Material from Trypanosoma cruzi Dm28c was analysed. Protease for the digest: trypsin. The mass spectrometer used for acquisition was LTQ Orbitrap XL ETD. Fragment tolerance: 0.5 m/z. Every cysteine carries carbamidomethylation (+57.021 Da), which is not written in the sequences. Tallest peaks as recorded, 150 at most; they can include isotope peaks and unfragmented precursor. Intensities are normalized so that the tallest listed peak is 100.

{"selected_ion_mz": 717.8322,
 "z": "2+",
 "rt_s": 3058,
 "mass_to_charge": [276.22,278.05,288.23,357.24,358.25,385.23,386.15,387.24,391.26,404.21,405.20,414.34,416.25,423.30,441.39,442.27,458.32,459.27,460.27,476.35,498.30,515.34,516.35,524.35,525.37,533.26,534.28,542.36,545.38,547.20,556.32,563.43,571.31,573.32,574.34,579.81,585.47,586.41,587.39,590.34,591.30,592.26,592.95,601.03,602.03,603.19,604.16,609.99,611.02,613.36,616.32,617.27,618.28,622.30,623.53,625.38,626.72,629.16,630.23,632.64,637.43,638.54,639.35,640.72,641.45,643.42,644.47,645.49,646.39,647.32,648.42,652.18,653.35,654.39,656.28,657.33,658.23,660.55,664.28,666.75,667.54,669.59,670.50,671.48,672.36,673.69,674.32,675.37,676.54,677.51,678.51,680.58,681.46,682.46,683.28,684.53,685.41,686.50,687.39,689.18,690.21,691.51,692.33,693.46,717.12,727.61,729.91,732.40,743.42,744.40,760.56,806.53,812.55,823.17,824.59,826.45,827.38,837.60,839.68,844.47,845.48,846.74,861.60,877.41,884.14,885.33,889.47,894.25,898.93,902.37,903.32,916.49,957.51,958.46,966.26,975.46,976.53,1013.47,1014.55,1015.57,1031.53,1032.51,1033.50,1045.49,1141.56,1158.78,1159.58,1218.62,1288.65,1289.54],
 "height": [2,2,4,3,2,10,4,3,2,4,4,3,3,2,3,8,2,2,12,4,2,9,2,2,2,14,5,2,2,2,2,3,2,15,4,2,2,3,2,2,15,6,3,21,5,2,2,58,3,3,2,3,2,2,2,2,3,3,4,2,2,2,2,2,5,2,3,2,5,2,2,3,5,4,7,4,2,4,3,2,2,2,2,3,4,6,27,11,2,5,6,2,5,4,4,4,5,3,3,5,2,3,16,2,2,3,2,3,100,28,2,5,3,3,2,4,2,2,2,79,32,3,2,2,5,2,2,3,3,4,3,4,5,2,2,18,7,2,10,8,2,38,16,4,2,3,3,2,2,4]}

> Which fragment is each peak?
385.23  b(3)-H2O
404.21  y(3)
442.27  b(4)-H2O
460.27  b(4)
515.34  y(4)-H2O
533.26  y(4)
534.28  y(4) iso1
573.32  b(5)-H2O
574.34  b(5)-H2O iso1
591.30  b(5)
592.26  b(5) iso1
601.03  y(10)-H2O^2
609.99  y(10)^2
646.39  y(5)
647.32  y(5) iso1
674.32  b(6)-H2O
675.37  b(6)-H2O iso1
692.33  b(6)
693.46  b(6) iso1
743.42  y(6)
744.40  y(6) iso1
826.45  y(7)-H2O
844.47  y(7)
845.48  y(7) iso1
902.37  b(8)
957.51  y(8)-H2O
975.46  y(8)
976.53  y(8) iso1
1013.47  b(9)-H2O
1014.55  y(9)-H2O
1031.53  b(9)
1032.51  y(9)
1033.50  y(9) iso1
1159.58  b(10)

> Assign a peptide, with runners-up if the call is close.
DTWGMTPIEQEK [confident, 99%]

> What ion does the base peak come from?
The peak at m/z 743.42 belongs to y(6), i.e. the last 6 residues (PIEQEK), charge 1+.

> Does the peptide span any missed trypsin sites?
No, none.